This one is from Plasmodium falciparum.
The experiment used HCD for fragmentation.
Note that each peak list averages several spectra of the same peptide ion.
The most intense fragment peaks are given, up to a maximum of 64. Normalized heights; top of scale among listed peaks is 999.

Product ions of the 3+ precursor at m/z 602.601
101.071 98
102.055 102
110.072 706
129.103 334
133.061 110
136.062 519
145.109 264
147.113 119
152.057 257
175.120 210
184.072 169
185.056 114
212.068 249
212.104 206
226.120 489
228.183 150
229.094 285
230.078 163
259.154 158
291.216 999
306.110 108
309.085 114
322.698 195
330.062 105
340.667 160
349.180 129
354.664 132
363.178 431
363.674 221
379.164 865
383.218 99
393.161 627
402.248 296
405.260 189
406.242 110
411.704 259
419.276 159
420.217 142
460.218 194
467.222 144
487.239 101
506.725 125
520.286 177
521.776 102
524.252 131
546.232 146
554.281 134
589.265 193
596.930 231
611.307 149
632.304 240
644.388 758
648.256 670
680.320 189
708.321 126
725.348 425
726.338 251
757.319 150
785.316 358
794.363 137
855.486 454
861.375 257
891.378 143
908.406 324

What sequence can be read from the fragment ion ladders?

The 3+ precursor at m/z 602.601 corresponds to a neutral mass of 1804.781 Da.

y series | from C-terminus | start H2O + H+ (19.018):
y1 291.216: +272.198 = K(+144.10)
y2 406.242: +115.026 = D
y3 520.286: +114.044 = N
y 680.320: +160.034 = possibly C + G
y 794.363: +114.043 = N
y 908.406: +114.043 = N
Between the last y ion and the whole peptide (MH+): 897.38 = an open gap

The b-ion series, read from the N-terminus, with a start of 1.007 (one proton):
b1 259.154: +258.147 = N with the terminal +144.10
b 648.256: +389.102 = an open gap
b 785.316: +137.060 = H

Between the cleavages of b 785.316 and y 908.406, by the precursor mass: 113.07 = L/I

Putting the steps together: (itraq4)-N(389.102 Da)HLNN(160.034 Da)NDK(itraq4). This is not a full sequence. I and L are not distinguished.

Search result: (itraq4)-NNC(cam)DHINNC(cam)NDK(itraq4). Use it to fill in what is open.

Gap 389.102 -> NC(cam)D (389.101)
Gap 160.034 -> C(cam) (160.031)
Calculated mass 1804.782 Da; observed 1804.781 Da.

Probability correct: 99%
Annotation: y(1) (291.22) | y(2) (406.24) | y(3) (520.29) | y(4) (680.32) | y(4)(2+) (340.67) | y(5) (794.36) | y(6) (908.41) | b(1) (259.15) | b(4) (648.26) | b(5) (785.32) | b(5)(2+) (393.16) | b(7)(2+) (506.73) | y(6)-NH3 (891.38) | a(5) (757.32) | p-NH3(3+) (596.93) | H immonium (110.07) | tag ion (145.11)